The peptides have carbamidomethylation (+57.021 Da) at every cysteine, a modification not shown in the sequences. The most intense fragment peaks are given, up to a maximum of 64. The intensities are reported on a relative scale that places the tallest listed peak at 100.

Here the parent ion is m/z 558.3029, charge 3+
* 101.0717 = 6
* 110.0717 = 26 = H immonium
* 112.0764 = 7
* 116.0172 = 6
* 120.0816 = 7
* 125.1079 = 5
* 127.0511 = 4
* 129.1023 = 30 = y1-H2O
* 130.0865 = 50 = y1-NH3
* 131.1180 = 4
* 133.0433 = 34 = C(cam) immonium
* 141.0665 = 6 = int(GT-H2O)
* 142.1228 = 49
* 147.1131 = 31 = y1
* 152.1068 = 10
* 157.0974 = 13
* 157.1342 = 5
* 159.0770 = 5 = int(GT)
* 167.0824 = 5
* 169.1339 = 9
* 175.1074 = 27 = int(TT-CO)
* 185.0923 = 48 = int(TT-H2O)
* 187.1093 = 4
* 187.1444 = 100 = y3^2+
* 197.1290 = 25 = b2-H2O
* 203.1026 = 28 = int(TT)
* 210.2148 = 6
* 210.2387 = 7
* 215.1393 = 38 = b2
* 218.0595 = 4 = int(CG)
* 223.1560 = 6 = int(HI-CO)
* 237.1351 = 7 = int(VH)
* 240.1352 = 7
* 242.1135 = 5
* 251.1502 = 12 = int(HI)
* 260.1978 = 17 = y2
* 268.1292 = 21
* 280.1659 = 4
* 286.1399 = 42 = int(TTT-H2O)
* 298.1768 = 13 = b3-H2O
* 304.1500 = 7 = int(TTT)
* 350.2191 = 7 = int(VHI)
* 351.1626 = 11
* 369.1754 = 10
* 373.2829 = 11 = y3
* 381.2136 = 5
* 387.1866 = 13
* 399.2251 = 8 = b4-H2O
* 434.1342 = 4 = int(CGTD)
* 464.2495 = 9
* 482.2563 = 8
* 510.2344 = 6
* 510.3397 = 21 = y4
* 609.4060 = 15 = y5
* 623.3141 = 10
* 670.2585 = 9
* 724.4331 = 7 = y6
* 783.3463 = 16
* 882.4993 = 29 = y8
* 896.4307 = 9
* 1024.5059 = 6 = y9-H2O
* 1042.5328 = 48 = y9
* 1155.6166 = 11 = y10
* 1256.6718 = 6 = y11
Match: ITTTTICGTDVHILK [0.99]
Modifications: only the fixed ones
Error: +0.2 ppm
Matched intensity: 72%
Backbone bonds with an ion: 11 of 14
From protein: Alcohol dehydrogenase (adh, Q0KDL6)
Location: 35-49
Taxon: Cupriavidus necator
Measured neutral mass: 1671.887 Da
Order taken from the database: I1-T2, G8-T9

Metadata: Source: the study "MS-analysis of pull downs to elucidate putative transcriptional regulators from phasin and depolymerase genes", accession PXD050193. Organism: Cupriavidus necator H16. Biotinylated promoter DNA on streptavidin magnetic beads pulled down proteins from French-press lysates. Eluates were separated by SDS-PAGE, then in-gel reduced, alkylated and trypsin-digested, and desalted on C18 StageTips. Analysis used a 50 cm C18 nanoLC column on a Q Exactive HF, DDA top10 HCD. Sample conditions: strain: Re2058/pCB113 (derived from H16); material: promoter pull-down eluate from crude protein extract; medium: mineral salts medium with canola oil and urea; treatment: promoter DNA pull-down. enzyme=trypsin. Mass spectrometer: Q Exactive HF. These are deconvoluted peaks, so an ion of higher charge, the precursor included, can appear at its 1+ m/z.